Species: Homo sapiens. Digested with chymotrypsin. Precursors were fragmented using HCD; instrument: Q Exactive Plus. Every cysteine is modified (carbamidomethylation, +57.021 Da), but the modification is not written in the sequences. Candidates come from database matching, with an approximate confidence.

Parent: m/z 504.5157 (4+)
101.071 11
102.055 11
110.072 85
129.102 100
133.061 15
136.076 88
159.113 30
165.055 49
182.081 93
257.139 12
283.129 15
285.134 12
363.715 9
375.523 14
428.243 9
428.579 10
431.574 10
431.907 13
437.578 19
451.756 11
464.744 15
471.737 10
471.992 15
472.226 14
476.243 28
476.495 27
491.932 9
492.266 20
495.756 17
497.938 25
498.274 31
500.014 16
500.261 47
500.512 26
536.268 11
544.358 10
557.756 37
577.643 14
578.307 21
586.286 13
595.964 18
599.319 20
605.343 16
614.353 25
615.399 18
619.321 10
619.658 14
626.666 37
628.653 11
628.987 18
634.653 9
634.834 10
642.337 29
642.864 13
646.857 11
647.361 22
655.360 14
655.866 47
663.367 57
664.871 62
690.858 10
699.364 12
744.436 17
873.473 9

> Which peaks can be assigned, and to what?
immonium Q at 101.071 | immonium E at 102.055 | immonium H at 110.072 | a2 at 257.139 | b2 at 285.134 | y6-H2O^2 at 363.715 | y7-H2O^2 at 428.243 | b8^2 at 472.226 | precursor-H2O^4 at 500.014 | precursor-NH3^4 at 500.261 | precursor-NH3^4 iso1 at 500.512 | b9^2 at 536.268 | y4 at 544.358 | y15^3 at 577.643 | y5 at 615.399 | y16^3 at 626.666 | b16^3 at 628.653 | b16^3 iso1 at 628.987 | y6 at 744.436 | y7 at 873.473

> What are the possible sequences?
HFSRAEQSKAEEAQRKL
Confidence: 99%

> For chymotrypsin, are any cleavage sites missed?
Cleavage was missed after F2, for a total of 1.